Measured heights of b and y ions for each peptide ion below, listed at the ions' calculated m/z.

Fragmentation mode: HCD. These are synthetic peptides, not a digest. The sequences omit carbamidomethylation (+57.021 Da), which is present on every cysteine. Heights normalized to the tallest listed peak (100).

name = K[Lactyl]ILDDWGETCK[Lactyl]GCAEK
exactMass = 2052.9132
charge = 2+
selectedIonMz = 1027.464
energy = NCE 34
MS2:
147.113 (30) y1;
276.155 (15) y2;
314.207 (100) b2;
347.193 (19) y3;
427.292 (31) b3;
542.318 (12) b4;
564.245 (22) y5;
657.345 (12) b5;
1512.609 (35) y12
$$$$

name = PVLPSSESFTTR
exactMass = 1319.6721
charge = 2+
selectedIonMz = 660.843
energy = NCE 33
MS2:
175.119 (20) y1;
197.128 (63) b2;
310.213 (12) b3;
407.265 (1) b4;
414.198 (1) y7²⁺;
506.241 (16) y9²⁺;
524.283 (2) y4;
562.783 (6) y10²⁺;
611.315 (7) y5;
740.357 (3) y6;
827.389 (7) y7;
914.421 (16) y8;
1011.474 (100) y9;
1124.558 (22) y10;
1223.627 (3) y11
$$$$

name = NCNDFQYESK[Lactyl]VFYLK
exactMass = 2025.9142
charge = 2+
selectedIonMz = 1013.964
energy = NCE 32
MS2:
147.113 (48) y1;
260.197 (57) y2;
423.260 (64) y3;
478.776 (1) y7²⁺;
504.151 (1) b4;
570.329 (100) y4;
624.829 (1) y9²⁺;
669.397 (46) y5;
802.838 (1) b12²⁺;
869.513 (22) y6;
942.341 (1) b7;
956.545 (42) y7;
1085.588 (59) y8;
1248.651 (78) y9;
1376.710 (45) y10;
1523.778 (18) y11;
1638.805 (13) y12;
1752.848 (14) y13
$$$$

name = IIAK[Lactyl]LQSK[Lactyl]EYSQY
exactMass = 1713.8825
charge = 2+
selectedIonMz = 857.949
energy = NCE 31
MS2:
182.081 (36) y1;
227.175 (63) b2;
298.213 (20) b3;
310.140 (54) y2;
397.172 (23) y3;
498.329 (100) b4;
513.813 (2) b8²⁺;
560.235 (10) y4;
578.335 (5) b9²⁺;
611.413 (40) b5;
659.866 (2) b10²⁺;
689.278 (4) y5;
703.382 (1) b11²⁺;
739.471 (41) b6;
767.412 (4) b12²⁺;
826.503 (25) b7;
889.394 (4) y6;
976.426 (2) y7;
1026.619 (20) b8;
1155.662 (41) b9;
1217.568 (1) y9;
1318.725 (5) b10;
1405.757 (1) b11;
1417.685 (1) y10
$$$$

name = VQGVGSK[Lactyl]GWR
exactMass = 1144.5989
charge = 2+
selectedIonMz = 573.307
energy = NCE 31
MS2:
175.119 (34) y1;
228.134 (46) b2;
285.156 (28) b3;
353.188 (2) y5²⁺;
381.698 (2) y6²⁺;
384.224 (2) b4;
393.211 (1) b8²⁺;
418.220 (9) y3;
431.233 (4) y7²⁺;
459.743 (1) y8²⁺;
523.773 (3) y9²⁺;
528.278 (2) b6;
618.336 (4) y4;
705.368 (10) y5;
762.389 (44) y6;
785.415 (1) b8;
861.458 (9) y7;
918.479 (100) y8;
1046.538 (2) y9
$$$$

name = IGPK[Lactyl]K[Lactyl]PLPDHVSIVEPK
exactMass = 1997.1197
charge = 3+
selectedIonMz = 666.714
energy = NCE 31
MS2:
147.113 (41) y1;
171.113 (26) b2;
187.108 (8) y3²⁺;
244.166 (100) y2;
268.166 (15) b3;
334.703 (3) b5²⁺;
383.229 (2) b6²⁺;
439.771 (4) b7²⁺;
454.764 (17) y8²⁺;
468.282 (8) b4;
472.277 (8) y4;
560.803 (23) y10²⁺;
614.340 (6) b10²⁺;
665.872 (10) y12²⁺;
668.398 (19) b5;
672.393 (32) y6;
765.451 (7) b6;
765.930 (23) y13²⁺;
771.461 (17) y7;
813.467 (2) b14²⁺;
865.988 (1) y14²⁺;
877.988 (5) b15²⁺;
878.535 (2) b7;
914.514 (9) y15²⁺;
943.025 (10) y16²⁺;
1023.547 (9) y9;
1090.614 (8) b9;
1120.600 (22) y10;
1227.673 (5) b10;
1330.737 (13) y12
$$$$

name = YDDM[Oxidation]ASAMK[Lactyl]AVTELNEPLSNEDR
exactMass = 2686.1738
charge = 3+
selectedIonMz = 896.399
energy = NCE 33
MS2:
175.119 (44) y1;
279.098 (7) b2;
290.146 (13) y2;
394.124 (25) b3;
415.704 (9) y7²⁺;
419.188 (13) y3;
620.263 (33) y5;
733.348 (13) y6;
830.400 (100) y7;
959.443 (21) y8;
1073.486 (51) y9;
1172.460 (9) b10;
1186.570 (12) y10;
1315.612 (13) y11;
1416.660 (15) y12
$$$$

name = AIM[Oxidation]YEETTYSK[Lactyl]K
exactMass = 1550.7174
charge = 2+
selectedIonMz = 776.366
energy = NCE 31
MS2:
147.113 (81) y1;
185.128 (67) b2;
332.164 (100) b3;
347.229 (50) y2;
434.261 (82) y3;
464.735 (4) y7²⁺;
495.227 (14) b4;
597.324 (32) y4;
610.788 (6) y9²⁺;
624.270 (16) b5;
684.305 (25) y10²⁺;
698.372 (29) y5;
753.312 (2) b6;
799.420 (42) y6;
928.462 (76) y7;
1057.505 (54) y8;
1220.568 (39) y9;
1367.604 (31) y10
$$$$

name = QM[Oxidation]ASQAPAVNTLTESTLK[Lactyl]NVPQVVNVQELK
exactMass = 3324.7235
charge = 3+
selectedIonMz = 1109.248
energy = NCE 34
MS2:
147.113 (12) y1;
577.332 (18) y10²⁺;
616.366 (8) y5;
633.266 (13) b6;
730.409 (16) y6;
829.478 (12) y7;
900.424 (15) b9;
1153.658 (100) y10;
1329.647 (11) b13;
1366.769 (20) y12;
1646.769 (15) b16
$$$$

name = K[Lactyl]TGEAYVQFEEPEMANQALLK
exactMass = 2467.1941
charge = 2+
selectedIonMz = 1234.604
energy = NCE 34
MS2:
147.113 (7) y1;
260.197 (10) y2;
302.171 (39) b2;
359.193 (15) b3;
373.281 (11) y3;
444.318 (22) y4;
488.235 (33) b4;
559.272 (23) b5;
572.377 (16) y5;
686.420 (27) y6;
722.336 (15) b6;
757.457 (22) y7;
821.404 (8) b7;
888.497 (16) y8;
949.463 (9) b8;
1114.593 (100) y10;
1243.635 (29) y11;
1354.616 (7) b11;
1372.678 (26) y12;
1519.746 (30) y13;
1647.805 (19) y14;
1746.873 (16) y15;
1909.936 (6) y16
$$$$

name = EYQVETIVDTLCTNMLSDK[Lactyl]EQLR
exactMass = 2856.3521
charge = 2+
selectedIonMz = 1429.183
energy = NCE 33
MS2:
175.119 (41) y1;
288.203 (16) y2;
293.113 (18) b2;
416.262 (26) y3;
421.172 (100) b3;
520.240 (48) b4;
649.283 (31) b5;
745.420 (96) y5;
750.330 (18) b6;
860.447 (27) y6;
947.479 (81) y7;
1060.563 (51) y8;
1191.604 (46) y9;
1305.647 (59) y10;
1406.694 (53) y11
$$$$